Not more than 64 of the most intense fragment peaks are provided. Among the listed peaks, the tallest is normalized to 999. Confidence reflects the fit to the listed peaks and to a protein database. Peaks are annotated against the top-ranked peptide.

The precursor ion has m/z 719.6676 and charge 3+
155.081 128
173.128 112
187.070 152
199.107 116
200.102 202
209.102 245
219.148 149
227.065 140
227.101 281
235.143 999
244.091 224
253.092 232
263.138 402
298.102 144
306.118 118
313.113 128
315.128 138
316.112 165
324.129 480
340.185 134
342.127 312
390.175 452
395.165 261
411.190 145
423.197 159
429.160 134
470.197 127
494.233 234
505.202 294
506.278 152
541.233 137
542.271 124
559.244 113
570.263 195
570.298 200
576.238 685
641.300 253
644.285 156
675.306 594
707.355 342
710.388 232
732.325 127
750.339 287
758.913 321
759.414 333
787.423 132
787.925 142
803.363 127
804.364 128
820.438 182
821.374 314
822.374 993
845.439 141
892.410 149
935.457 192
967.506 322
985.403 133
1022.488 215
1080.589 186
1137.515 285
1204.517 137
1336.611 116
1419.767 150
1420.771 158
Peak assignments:
m/z 187.070: int. AD
m/z 200.102: int. AQ
m/z 209.102: int. HA
m/z 235.143: a2
m/z 244.091: int. QD
m/z 253.092: int. DH
m/z 263.138: b2
m/z 315.128: int. AQD
m/z 324.129: int. ADH
m/z 390.175: y3
m/z 395.165: int. ADHA
m/z 423.197: int. VADH
m/z 505.202: y4
m/z 576.238: y5
m/z 675.306: y6
m/z 732.325: b9-H2O
m/z 750.339: b9
m/z 803.363: b10-H2O
m/z 804.364: y7-H2O
m/z 821.374: b10
m/z 822.374: y7
m/z 892.410: b11
m/z 935.457: y8
m/z 1022.488: y9
m/z 1137.515: y10
m/z 1204.517: b14-H2O
m/z 1336.611: y12
Candidate: YVSSGAGGAAAQDSLFVADHAY
Chance of being right: 0.99
Bond coverage: 12 of 21; Protein match: Fructose-bisphosphate aldolase (ALDOA, A0A671VEZ0); Precursor neutral mass: 2155.981 Da

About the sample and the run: The sample originates from Sparus aurata. Proteolysis: trypsin. MS instrument: Q Exactive.